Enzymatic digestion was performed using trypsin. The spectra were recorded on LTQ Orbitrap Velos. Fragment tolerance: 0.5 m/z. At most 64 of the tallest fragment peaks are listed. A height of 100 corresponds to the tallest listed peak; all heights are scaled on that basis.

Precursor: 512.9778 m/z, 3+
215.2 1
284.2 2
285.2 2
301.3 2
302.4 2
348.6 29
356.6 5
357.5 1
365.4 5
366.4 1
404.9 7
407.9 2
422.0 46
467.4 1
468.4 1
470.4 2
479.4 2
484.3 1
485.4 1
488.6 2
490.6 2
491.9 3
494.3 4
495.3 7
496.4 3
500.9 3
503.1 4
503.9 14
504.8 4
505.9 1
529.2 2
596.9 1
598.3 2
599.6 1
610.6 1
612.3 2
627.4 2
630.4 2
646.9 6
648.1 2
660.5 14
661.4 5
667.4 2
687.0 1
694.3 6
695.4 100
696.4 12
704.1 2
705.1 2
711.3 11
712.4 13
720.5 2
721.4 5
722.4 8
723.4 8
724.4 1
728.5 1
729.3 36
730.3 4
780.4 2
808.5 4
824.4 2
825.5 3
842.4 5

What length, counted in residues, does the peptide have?
It contains 14 residues.

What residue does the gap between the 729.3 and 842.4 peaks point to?
For a gap of 113.1, the match is leucine or isoleucine (L/I), with residue mass 113.1.

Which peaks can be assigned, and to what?
598.3 (y5); 695.4 (y6); 348.6 (y6++); 808.5 (y7); 404.9 (y7++); 646.9 (y12++); 712.4 (y13++); 729.3 (b7); 365.4 (b7++); 842.4 (b8); 422.0 (b8++); 711.3 (b7-H2O); 824.4 (b8-H2O); 696.4 (y6 isotope); 730.3 (b7 isotope)

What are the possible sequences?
{"LMNAVTVIPQPLLK": "secure, 99%"}